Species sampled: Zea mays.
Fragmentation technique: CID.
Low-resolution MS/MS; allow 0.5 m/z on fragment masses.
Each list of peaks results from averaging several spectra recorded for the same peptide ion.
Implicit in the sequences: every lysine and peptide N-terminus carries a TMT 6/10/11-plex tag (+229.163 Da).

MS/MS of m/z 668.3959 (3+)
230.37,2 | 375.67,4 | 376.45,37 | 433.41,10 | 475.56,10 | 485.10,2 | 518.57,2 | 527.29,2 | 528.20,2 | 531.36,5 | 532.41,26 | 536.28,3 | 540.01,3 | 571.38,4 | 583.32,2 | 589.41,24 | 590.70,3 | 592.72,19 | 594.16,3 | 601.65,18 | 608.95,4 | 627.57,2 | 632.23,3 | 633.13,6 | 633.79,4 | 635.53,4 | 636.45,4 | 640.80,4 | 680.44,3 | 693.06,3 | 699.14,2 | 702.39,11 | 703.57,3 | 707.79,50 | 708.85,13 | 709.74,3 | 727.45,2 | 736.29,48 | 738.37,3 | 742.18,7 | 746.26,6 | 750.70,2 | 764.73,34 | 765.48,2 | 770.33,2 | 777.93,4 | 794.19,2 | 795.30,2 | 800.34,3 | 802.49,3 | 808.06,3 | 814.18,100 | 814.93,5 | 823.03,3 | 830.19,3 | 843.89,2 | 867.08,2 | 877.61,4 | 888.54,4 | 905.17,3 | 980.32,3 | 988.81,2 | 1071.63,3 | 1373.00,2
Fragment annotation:
376.45: y1 +K
475.56: y2 +V
532.41: y3 +G
814.18: y13++
888.54: b5
601.65: b8++ +NSL
736.29: b11++ +VLG
764.73: b12++ +G
1071.63: b7-H2O
592.72: b8-H2O++
589.41: y4 or b3
702.39: b4 or y5
707.79: y11++ or b10++
Putative peptide: FDPLWNSLVLGGVK
Confidence in the match: very strong, 99%
Other possibilities: none
PTMs: only the fixed ones
Molecular formula: C90[13C]8H153N19[15N]2O23
Cleavages seen: 6 of 13